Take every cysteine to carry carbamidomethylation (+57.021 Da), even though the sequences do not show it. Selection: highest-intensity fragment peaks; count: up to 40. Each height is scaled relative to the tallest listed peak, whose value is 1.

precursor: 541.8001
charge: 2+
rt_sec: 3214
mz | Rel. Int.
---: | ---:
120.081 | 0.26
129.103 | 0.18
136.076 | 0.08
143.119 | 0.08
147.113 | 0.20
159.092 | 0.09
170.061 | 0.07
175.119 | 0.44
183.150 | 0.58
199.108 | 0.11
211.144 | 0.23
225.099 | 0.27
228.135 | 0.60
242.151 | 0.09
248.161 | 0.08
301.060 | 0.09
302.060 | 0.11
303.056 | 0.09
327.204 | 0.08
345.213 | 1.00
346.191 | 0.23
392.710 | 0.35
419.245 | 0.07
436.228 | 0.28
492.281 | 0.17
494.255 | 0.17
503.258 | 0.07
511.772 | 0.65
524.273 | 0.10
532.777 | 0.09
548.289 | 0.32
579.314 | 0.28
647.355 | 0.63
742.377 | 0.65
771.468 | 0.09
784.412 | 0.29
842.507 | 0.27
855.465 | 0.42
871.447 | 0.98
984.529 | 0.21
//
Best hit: GGLLYSFPTK (prob. 99%)
Elemental formula: C52H79N11O14
Monoisotopic mass: 1081.5808 Da
Bond coverage: 7 of 9
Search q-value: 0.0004
Order taken from the database: G1-L3
Fragment ions: {"120.081": "imm F", "129.103": "y1-H2O", "136.076": "imm Y", "147.113": "y1", "228.135": "b3", "248.161": "y2", "327.204": "y3-H2O", "345.213": "y3", "492.281": "y4", "579.314": "y5", "742.377": "y6", "855.465": "y7"}

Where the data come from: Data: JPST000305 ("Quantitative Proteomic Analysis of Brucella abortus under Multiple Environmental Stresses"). The sample originates from Brucella abortus. Recorded for this sample: strain: 104-M; material: cells. Digestion: trypsin. Mass spectrometer used: Q Exactive.